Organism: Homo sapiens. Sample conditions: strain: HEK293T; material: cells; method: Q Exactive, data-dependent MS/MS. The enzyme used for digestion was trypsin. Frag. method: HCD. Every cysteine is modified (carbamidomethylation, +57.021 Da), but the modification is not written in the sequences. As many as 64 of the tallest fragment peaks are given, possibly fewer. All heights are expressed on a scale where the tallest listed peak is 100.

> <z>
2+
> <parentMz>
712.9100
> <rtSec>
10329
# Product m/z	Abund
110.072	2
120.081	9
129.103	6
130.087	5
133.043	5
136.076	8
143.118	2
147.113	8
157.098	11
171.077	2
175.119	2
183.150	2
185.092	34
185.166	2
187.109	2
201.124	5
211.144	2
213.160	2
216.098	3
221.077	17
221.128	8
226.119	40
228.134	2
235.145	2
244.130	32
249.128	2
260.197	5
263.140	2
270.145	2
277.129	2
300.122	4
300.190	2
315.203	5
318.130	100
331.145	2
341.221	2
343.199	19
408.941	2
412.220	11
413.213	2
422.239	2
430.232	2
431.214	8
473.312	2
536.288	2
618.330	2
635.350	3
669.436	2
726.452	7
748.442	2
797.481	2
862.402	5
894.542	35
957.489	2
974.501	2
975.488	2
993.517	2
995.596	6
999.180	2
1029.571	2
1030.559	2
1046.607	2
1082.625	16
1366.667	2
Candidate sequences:
  [+43.0058]-SLVSTPAGPVNVLK: 99%
Molecular formula: C63H109N17O20
Mass error: +1.4 ppm
Bond coverage: 10 of 13
From protein: Msx2-interacting protein (SPEN, Q96T58)
Position in protein: 2681-2694
Protein's organism: Homo sapiens
Neutral mass: 1423.805 Da
Peak assignments: [(129.103, "y1-H2O"), (130.087, "y1-NH3"), (147.113, "y1"), (185.166, "internal-LV-CO"), (187.109, "internal-VS"), (213.160, "internal-LV"), (226.119, "b2-H2O"), (244.130, "b2"), (260.197, "y2"), (270.145, "internal-TPA"), (300.190, "internal-LVS"), (315.203, "a3"), (343.199, "b3"), (412.220, "b4-H2O"), (422.239, "internal-PAGPV"), (430.232, "b4"), (473.312, "y4"), (536.288, "internal-PAGPVN"), (669.436, "y6"), (726.452, "y7"), (797.481, "y8"), (894.542, "y9"), (995.596, "y10"), (1082.625, "y11")]